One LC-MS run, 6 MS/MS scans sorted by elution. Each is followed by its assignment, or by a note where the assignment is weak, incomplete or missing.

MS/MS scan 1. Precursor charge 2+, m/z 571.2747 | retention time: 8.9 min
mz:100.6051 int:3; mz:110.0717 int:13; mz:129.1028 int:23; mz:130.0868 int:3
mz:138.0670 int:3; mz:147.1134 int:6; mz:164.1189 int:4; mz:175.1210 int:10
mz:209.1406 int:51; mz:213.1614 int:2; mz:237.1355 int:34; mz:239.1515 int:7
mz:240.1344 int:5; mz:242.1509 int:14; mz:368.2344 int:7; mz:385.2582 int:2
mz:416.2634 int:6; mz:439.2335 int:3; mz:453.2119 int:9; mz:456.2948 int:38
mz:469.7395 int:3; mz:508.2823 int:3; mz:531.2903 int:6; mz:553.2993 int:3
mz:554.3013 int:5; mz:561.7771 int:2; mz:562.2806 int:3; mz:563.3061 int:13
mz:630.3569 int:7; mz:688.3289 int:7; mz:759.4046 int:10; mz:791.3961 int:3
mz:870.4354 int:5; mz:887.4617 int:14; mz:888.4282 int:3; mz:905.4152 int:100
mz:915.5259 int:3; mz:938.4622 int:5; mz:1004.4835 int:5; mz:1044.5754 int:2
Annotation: 175.1210: y1 +R, 439.2335: y3 +TY, 905.4152: y7, 453.2119: y7++, 1004.4835: y8 +V, 237.1355: b2 +HV, 209.1406: a2, 110.0717: Imm-H
Sequences that fit:
1. HVPTH[+15.9949]DTYR	doubtful
2. HVP[+15.9949]THDTYR	doubtful
Observed mass: 1140.535 Da

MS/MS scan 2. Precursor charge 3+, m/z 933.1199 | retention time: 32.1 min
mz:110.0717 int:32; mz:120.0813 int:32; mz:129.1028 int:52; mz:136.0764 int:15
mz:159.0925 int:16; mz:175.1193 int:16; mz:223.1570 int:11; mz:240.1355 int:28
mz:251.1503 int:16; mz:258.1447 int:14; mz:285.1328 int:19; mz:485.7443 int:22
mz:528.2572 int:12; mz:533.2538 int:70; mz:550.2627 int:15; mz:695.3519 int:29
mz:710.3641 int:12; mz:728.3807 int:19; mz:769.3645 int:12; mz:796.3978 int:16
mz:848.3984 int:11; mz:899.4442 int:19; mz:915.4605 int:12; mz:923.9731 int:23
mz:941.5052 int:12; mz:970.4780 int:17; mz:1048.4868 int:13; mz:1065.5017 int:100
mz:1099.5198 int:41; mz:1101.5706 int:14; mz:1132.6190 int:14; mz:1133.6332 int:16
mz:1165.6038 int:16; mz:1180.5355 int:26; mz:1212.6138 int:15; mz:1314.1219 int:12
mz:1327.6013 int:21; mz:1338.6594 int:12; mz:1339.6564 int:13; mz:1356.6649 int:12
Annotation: 695.3519: y6, 796.3978: y7 +T, 1065.5017: y10 +PGD, 533.2538: y10++, 1180.5355: y11 +D, 1327.6013: y12 +F, 251.1503: b2 +HL, 528.2572: b4 +NY, 728.3807: b6 +SI, 899.4442: b8 +GN, 970.4780: b9 +A, 485.7443: b9++, 1099.5198: b10 +E, 550.2627: b10++, 1212.6138: b11 +L, 1356.6649: b13 +GS, 129.1028: y1-H2O, 1048.4868: y10-NH3, 710.3641: b6-H2O, 1338.6594: b13-H2O, 223.1570: a2, 240.1355: internal SIG-H2O, 258.1447: internal SIG, 110.0717: Imm-H, 120.0813: Imm-F, 136.0764: Imm-Y, 1339.6564: b13-H2O isotope
Sequences that fit:
1. HLNYSIGNAELGSLFDPGDTPHENAK via the M+1 peak	confident
Theoretical neutral mass: 2795.3151 Da
Observed mass: 2796.338 Da (M+1 peak)
Order not shown by the fragments: H1-L2, N3-Y4, S5-I6, G7-N8, G12-S13, P17-D19, P21-K26

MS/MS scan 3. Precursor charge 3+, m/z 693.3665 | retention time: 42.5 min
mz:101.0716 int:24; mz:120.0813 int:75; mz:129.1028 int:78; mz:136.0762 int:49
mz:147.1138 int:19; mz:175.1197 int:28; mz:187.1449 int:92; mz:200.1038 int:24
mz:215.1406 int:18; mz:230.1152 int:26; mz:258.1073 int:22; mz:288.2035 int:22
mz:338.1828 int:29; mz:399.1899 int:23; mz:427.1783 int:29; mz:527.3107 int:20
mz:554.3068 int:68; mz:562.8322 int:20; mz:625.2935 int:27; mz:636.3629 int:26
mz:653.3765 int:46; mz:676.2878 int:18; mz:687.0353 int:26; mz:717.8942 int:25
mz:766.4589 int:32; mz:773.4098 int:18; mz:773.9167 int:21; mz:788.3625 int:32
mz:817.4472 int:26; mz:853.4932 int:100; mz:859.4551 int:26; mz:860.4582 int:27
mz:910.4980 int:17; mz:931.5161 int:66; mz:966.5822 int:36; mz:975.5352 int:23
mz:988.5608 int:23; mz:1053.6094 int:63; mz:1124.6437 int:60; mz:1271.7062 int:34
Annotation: 175.1197: y1 +R, 288.2035: y2 +L, 554.3068: y4 +HE, 653.3765: y5 +V, 766.4589: y6 +L, 853.4932: y7 +S, 966.5822: y8 +L, 1053.6094: y9 +S, 527.3107: y9++, 1124.6437: y10 +A, 562.8322: y10++, 1271.7062: y11 +F, 636.3629: y11++, 717.8942: y12++ +Y, 817.4472: y14++ +AQ, 910.4980: y16++ +SV, 258.1073: b2 +QE, 773.4098: y13-NH3++, 427.1783: b4-NH3, 625.2935: b6-H2O, 788.3625: b7-H2O, 101.0716: a1, 230.1152: a2, 687.0353: precursor-H2O+++, 200.1038: internal AQ, 120.0813: Imm-F, 136.0762: Imm-Y, 773.9167: y13-NH3++ isotope
Sequences that fit:
1. QESVAQYFASLSLVHELR via the M+1 peak	confident
Theoretical neutral mass: 2076.0640 Da
Observed mass: 2077.078 Da (M+1 peak)
Order not shown by the fragments: Q1-E2, S3-V4, A5-Q6, H15-E16

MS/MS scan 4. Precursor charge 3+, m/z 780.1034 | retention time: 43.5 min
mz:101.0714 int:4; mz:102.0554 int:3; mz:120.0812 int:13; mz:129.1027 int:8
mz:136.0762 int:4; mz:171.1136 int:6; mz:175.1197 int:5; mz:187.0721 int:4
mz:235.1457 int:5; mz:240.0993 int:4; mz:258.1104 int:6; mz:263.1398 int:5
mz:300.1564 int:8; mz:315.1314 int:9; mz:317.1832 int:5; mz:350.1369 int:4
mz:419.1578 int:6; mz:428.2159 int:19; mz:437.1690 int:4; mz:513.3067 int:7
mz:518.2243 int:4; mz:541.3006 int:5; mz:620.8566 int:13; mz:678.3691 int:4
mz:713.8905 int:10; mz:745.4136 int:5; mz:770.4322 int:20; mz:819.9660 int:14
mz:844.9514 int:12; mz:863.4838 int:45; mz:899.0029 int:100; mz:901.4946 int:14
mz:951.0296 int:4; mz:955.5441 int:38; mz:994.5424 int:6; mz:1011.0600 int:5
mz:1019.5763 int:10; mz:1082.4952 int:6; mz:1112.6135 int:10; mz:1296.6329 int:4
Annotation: 175.1197: y1 +R, 620.8566: y10++, 678.3691: y11++ +D, 713.8905: y12++ +A, 770.4322: y13++ +L, 819.9660: y14++ +V, 863.4838: y15++ +S, 899.0029: y16++ +A, 955.5441: y17++ +I, 1019.5763: y18++ +Q, 1112.6135: y20++ +GE, 171.1136: b2 +LG, 300.1564: b3 +E, 428.2159: b4 +Q, 541.3006: b5 +I, 1011.0600: y18-NH3++, 513.3067: a5, 187.0721: internal GE, 240.0993: internal EQ-H2O, 258.1104: internal EQ, 315.1314: internal GEQ, 101.0714: Imm-Q, 102.0554: Imm-E
Sequences that fit:
1. LGEQIASVLADLTPREEQVLR via the M+1 peak	confident
Theoretical neutral mass: 2336.2700 Da
Observed mass: 2337.288 Da (M+1 peak)
Order not shown by the fragments: L12-L20

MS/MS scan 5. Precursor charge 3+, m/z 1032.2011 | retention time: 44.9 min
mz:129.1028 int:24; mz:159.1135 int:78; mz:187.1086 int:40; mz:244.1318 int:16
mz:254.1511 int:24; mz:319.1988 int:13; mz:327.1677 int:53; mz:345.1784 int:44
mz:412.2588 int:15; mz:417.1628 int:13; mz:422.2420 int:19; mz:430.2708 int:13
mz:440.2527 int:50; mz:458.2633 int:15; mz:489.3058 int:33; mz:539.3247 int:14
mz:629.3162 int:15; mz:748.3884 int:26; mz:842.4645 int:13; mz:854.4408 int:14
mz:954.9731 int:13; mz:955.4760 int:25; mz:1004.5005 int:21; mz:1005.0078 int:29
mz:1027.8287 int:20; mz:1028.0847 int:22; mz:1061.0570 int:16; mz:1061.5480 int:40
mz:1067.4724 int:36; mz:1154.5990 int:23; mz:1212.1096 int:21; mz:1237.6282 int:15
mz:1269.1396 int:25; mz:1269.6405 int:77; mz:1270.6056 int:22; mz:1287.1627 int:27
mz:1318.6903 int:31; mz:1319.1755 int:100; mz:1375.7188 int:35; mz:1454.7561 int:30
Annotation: 319.1988: y3 +ATK, 489.3058: y5 +GL, 748.3884: y8 +GSD, 1067.4724: y11 +GM[+15.9949]D, 954.9731: y19++, 1004.5005: y20++ +V, 187.1086: b2 +SV, 244.1318: b3 +G, 345.1784: b4 +T, 458.2633: b5 +I, 129.1028: y1-H2O, 327.1677: b4-H2O, 440.2527: b5-H2O, 539.3247: b6-H2O, 955.4760: b10-H2O, 159.1135: a2, 430.2708: a5, 417.1628: internal VDDS, 1005.0078: y20++ isotope
Sequences that fit:
1. SVGTIVDDSVIVSDIKADLVGM[+15.9949]DGSDGLATK via the M+1 peak	fairly confident
Theoretical neutral mass: 3092.5435 Da
Observed mass: 3093.581 Da (M+1 peak)
Order not shown by the fragments: S1-V2, V6-I11, S13-V20, G21-D23, G24-D26, G27-L28, A29-K31

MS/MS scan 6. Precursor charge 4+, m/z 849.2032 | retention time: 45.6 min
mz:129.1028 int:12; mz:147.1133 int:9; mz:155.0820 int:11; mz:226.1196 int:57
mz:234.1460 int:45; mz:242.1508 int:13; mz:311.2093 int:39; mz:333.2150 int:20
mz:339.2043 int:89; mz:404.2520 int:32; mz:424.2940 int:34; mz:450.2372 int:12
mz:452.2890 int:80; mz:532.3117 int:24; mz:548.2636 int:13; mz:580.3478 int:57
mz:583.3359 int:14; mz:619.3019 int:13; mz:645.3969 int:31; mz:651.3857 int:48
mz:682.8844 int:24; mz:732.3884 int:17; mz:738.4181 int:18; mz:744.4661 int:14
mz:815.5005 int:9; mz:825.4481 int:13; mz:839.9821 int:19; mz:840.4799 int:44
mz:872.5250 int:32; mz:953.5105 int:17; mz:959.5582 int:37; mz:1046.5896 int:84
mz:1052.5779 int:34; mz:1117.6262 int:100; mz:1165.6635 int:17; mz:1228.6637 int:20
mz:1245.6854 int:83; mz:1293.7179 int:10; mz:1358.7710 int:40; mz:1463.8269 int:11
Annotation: 548.2636: y6, 619.3019: y7 +A, 732.3884: y8 +I, 1117.6262: y22-H2O++
Sequences that fit:
1. N[+0.9840]DVTPPPHEPGLLPVWLSEKGANLVIAGGMGAR	doubtful
2. NDVTPPPHEPGLLPVWLSEKGANLVIAGGMGAR via the M+1 peak	doubtful
3. NDVTPPPHEPGLLPVWLSEKGAN[+0.9840]LVIAGGMGAR	doubtful
Observed mass: 3392.784 Da

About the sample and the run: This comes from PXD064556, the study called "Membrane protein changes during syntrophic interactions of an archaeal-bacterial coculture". The study's record names Nitratidesulfovibrio vulgaris str. Hildenborough and Methanococcus maripaludis S2. Experimental condition: material: whole cells; medium: CCMA medium, anaerobic, 37 °C; time: stationary phase. The protein sample was treated with trypsin for digestion. Instrument: Orbitrap Exploris 480, HCD.